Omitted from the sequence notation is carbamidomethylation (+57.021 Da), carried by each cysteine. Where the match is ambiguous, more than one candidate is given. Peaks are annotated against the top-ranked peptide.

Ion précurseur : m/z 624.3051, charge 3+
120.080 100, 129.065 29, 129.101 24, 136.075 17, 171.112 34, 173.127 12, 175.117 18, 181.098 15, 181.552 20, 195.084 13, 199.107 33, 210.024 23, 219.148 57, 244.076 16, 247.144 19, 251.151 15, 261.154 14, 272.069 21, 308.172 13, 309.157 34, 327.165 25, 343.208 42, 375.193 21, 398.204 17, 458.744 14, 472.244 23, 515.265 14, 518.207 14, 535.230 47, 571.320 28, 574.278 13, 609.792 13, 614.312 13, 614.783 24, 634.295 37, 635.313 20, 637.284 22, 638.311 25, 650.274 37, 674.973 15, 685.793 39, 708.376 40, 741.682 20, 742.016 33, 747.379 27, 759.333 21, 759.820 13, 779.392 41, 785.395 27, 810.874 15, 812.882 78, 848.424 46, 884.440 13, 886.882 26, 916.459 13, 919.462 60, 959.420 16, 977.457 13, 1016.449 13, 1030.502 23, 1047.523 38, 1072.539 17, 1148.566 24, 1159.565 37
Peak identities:
175.117: y1 +R
343.208: y3 +PA
472.244: y4 +E
571.320: y5 +V
708.376: y6 +H
916.459: y8 +HA
458.744: y8++
574.278: y10++ +AC
609.792: y11++ +A
810.874: y15++
251.151: b2 +LH
308.172: b3 +G
398.204: b8++
120.080: imm(F)
Candidate: LHGPTFAACHAHVEPAR
Conf.: 0.90
Competing matches: none in contention
Formula: C82H123N27O22S
Mass error: -6.5 ppm
Protein: Mucin-5AC (MUC5AC, P98088)
Protein positions: 1098-1114
Taxon: Homo sapiens
Precursor neutral mass: 1869.893 Da
Peptide ends: one end was not made by the enzyme
Order not shown by the fragments: L1-H2, P4-F6, H10-A11, P15-A16

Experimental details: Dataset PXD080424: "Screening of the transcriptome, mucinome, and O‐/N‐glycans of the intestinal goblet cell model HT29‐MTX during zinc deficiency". The sample was taken from Homo sapiens. The protein sample was treated with trypsin for digestion. Fragmentation was carried out by HCD, with Orbitrap Eclipse as the instrument.